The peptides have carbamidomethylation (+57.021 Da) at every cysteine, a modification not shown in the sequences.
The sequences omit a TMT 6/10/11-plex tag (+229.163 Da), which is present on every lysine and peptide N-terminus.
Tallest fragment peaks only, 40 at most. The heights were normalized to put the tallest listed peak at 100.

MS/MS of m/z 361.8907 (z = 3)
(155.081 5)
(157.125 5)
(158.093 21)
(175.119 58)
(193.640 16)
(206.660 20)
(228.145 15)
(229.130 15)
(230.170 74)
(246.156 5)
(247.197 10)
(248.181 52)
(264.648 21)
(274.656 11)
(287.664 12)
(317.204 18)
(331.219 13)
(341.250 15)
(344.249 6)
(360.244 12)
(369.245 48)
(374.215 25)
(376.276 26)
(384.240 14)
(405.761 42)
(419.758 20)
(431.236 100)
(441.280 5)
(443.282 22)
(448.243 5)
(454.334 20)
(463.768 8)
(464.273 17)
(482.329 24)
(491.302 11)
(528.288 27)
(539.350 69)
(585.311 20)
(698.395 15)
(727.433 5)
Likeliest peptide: RLGPGGAAR
Reliability: 99%
Modified residues: only the fixed ones | Molecular formula: C43[13C]4H83N16[15N]O12 | Calculated mass: 1082.6512 Da | Precursor error: -0.8 ppm | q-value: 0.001 | Source protein: Prolyl 3-hydroxylase 3 (P3H3, Q8IVL6) | Protein positions: 132-140 | Measured neutral mass: 1082.650 Da | Residues whose order the peaks leave open: none
Matched peaks: 155.081 [internal GP], 158.093 [y1-NH3], 175.119 [y1], 193.640 [b1++], 228.145 [y2-H2O], 229.130 [y2-NH3], 230.170 [tag ion], 246.156 [y2], 264.648 [y6++], 374.215 [y4], 384.240 [b6++], 419.758 [b7++], 431.236 [y5], 482.329 [b2-NH3], 528.288 [y6], 539.350 [b3-NH3], 585.311 [y7], 698.395 [y8]

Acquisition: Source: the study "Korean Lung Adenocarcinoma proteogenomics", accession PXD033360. The sample was sourced from Homo sapiens. Experimental condition: material: lung tissue; clinical group: never-smoker lung adenocarcinoma without EGFR or ALK alteration; extract: tryptic peptides, high-pH reversed-phase fraction, global proteome; fraction: 22. Protein cleavage by trypsin. The measurements used Q Exactive as the mass spectrometer and HCD for fragmentation.